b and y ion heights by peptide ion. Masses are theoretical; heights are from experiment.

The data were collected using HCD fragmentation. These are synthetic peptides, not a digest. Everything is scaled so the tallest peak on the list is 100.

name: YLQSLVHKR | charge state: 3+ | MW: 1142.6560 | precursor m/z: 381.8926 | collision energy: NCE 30
m/e RelativeIntensity label
175.119 48 y(1)
220.640 29 y(3)++
270.174 31 y(4)++
277.155 17 b(2)
303.214 46 y(2)
326.716 17 y(5)++
370.232 54 y(6)++
434.262 42 y(7)++
440.273 100 y(3)
490.804 48 y(8)++
539.341 75 y(4)
652.425 48 y(5)
739.457 96 y(6)
$$$$

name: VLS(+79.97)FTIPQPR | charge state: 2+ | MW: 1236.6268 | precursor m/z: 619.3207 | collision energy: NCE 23
m/e RelativeIntensity label
175.119 3 y(1)
213.160 16 b(2)
272.172 11 y(2)
380.158 9 b(3)
400.230 3 y(3)
497.283 100 y(4)
610.367 20 y(5)
628.274 6 b(5)
711.415 18 y(6)
741.358 6 b(6)
858.483 11 y(7)
1025.482 23 y(8)
$$$$

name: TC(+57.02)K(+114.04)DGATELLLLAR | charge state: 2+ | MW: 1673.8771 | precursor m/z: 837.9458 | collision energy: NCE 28
m/e RelativeIntensity label
175.119 15 y(1)
246.156 26 y(2)
262.086 26 b(2)
359.240 35 y(3)
472.324 34 y(4)
504.223 37 b(3)
585.408 21 y(5)
619.250 22 b(4)
676.272 3 b(5)
698.492 15 y(6)
707.407 62 y(12)++
747.309 15 b(6)
787.422 32 y(13)++
827.535 21 y(7)
848.357 6 b(7)
928.583 54 y(8)
977.399 4 b(8)
999.620 17 y(9)
1056.641 79 y(10)
1090.483 10 b(9)
1171.668 100 y(11)
1203.567 11 b(10)
1316.651 12 b(11)
1413.806 37 y(12)
1429.736 7 b(12)
$$$$

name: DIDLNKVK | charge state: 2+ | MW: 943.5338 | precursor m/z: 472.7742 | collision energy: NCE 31
m/e RelativeIntensity label
147.113 7 y(1)
229.118 20 b(2)
246.181 8 y(2)
344.145 13 b(3)
457.229 1 b(4)
488.319 23 y(4)
601.403 22 y(5)
716.430 100 y(6)
$$$$

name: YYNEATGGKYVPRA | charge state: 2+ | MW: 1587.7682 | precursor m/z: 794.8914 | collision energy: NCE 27
m/e RelativeIntensity label
327.134 35 b(2)
343.209 81 y(3)
441.177 29 b(3)
442.277 37 y(4)
570.219 30 b(4)
574.807 22 y(11)++
605.341 38 y(5)
631.828 100 y(12)++
713.360 42 y(13)++
750.367 33 b(13)++
790.457 19 y(7)
847.478 65 y(8)
948.526 98 y(9)
1019.563 61 y(10)
1147.505 19 b(10)
1148.606 32 y(11)
1246.574 18 b(11)
1262.649 39 y(12)
$$$$

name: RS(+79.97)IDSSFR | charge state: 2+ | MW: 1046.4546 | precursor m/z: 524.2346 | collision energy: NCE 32
m/e RelativeIntensity label
175.119 63 y(1)
322.187 11 y(2)
324.107 17 b(2)
409.219 9 y(3)
496.251 100 y(4)
552.218 15 b(4)
611.278 28 y(5)
724.362 37 y(6)
873.350 6 b(7)
$$$$

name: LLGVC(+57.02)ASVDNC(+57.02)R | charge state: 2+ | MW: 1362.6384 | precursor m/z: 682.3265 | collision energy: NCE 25
m/e RelativeIntensity label
175.119 3 y(1)
227.175 33 b(2)
284.197 36 b(3)
335.150 3 y(2)
383.265 17 b(4)
449.193 14 y(3)
491.197 25 y(8)++
540.732 5 y(9)++
543.296 5 b(5)
564.219 21 y(4)
569.242 14 y(10)++
614.333 6 b(6)
625.784 20 y(11)++
663.288 16 y(5)
701.365 2 b(7)
750.320 49 y(6)
800.433 1 b(8)
821.357 46 y(7)
915.460 2 b(9)
981.388 100 y(8)
1080.456 6 y(9)
1137.478 58 y(10)
1250.562 2 y(11)
$$$$

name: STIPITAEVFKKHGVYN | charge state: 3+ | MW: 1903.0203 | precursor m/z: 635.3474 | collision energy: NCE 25
m/e RelativeIntensity label
133.061 2 y(1)
189.087 6 b(2)
302.171 2 b(3)
696.867 6 y(12)++
753.409 4 y(13)++
801.936 100 y(14)++
858.478 8 y(15)++
$$$$

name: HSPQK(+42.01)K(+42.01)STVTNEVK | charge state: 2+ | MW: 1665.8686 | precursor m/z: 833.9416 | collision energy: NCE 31
m/e RelativeIntensity label
147.113 17 y(1)
225.098 100 b(2)
246.181 25 y(2)
375.224 6 y(3)
450.210 5 b(4)
489.267 12 y(4)
539.288 1 b(9)++
589.812 5 b(10)++
590.314 21 y(5)
609.340 3 y(10)++
620.315 8 b(5)
673.370 5 y(11)++
689.383 6 y(6)
711.355 22 b(12)++
721.896 92 y(12)++
765.412 19 y(13)++
790.430 27 y(7)
877.463 33 y(8)
978.500 8 b(8)
1047.568 20 y(9)
1077.569 17 b(9)
1178.616 6 b(10)
1217.674 20 y(10)
1292.659 5 b(11)
1345.732 4 y(11)
1421.702 12 b(12)
1442.785 67 y(12)
1520.770 6 b(13)
1529.817 9 y(13)
$$$$

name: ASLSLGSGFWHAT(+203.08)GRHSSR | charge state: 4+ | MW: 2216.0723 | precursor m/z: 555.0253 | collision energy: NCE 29
m/e RelativeIntensity label
159.076 26 b(2)
175.119 3 y(1)
272.160 4 b(3)
359.193 10 b(4)
486.242 3 y(4)
515.583 4 y(11)+++
534.590 10 y(12)+++
537.768 15 y(8)++
563.601 13 y(13)+++
582.608 100 y(14)+++
606.297 32 y(9)++
620.303 54 y(15)+++
649.314 61 y(16)+++
687.008 16 y(17)+++
699.337 27 y(10)++
759.865 3 b(13)++
772.871 37 y(11)++
801.382 19 y(12)++
844.898 17 y(13)++
873.409 99 y(14)++
929.951 19 y(15)++
973.467 19 y(16)++
$$$$

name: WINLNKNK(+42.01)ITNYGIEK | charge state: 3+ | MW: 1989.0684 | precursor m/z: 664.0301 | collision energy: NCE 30
m/e RelativeIntensity label
147.113 11 y(1)
276.155 19 y(2)
300.171 23 b(2)
389.239 5 y(3)
414.214 11 b(3)
446.261 17 y(4)
527.298 12 b(4)
554.306 1 y(9)++
609.324 14 y(5)
675.375 11 y(11)++
723.367 16 y(6)
732.396 27 y(12)++
788.938 20 y(13)++
824.415 70 y(7)
845.960 100 y(14)++
883.478 8 b(7)
902.502 31 y(15)++
937.499 23 y(8)
1053.584 4 b(8)
1107.604 10 y(9)
1166.668 1 b(9)
1221.647 15 y(10)
1349.742 1 y(11)
1463.785 3 y(12)
$$$$

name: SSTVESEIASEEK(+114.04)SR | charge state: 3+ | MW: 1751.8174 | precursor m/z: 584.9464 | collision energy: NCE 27
m/e RelativeIntensity label
175.071 29 b(2)
175.119 7 y(1)
252.648 2 y(3)++
262.151 18 y(2)
276.119 7 b(3)
317.169 2 y(4)++
375.187 6 b(4)
381.691 4 y(5)++
425.207 24 y(6)++
460.725 17 y(7)++
504.289 23 y(3)
517.267 10 y(8)++
581.789 6 y(9)++
591.262 2 b(6)
625.305 34 y(10)++
633.331 47 y(4)
689.826 83 y(11)++
720.305 8 b(7)
739.360 47 y(12)++
746.344 2 b(13)++
762.374 38 y(5)
789.884 32 y(13)++
833.389 9 b(8)
849.406 100 y(6)
920.443 93 y(7)
1033.527 22 y(8)
1162.570 5 y(9)
1249.602 8 y(10)
1378.645 4 y(11)
$$$$